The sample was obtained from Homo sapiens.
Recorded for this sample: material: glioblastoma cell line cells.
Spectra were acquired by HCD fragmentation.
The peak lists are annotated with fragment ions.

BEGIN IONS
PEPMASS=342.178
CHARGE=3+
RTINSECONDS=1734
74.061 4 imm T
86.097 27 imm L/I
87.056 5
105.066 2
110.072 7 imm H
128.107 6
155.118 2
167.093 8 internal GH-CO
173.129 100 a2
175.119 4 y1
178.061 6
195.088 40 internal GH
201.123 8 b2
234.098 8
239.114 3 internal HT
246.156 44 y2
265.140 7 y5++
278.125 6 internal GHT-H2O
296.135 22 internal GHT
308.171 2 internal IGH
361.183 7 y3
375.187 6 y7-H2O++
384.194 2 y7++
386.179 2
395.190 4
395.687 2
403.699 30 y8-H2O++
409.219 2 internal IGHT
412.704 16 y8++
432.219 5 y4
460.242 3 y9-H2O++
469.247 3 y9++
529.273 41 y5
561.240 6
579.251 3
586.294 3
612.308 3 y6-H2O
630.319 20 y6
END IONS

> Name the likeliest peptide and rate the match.
SIGHTPADAR
How sure: 99%

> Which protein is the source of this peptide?
NAD(P)H dehydrogenase [quinone] 1 (NQO1, P15559), residues 192 to 201.

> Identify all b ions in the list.
b2.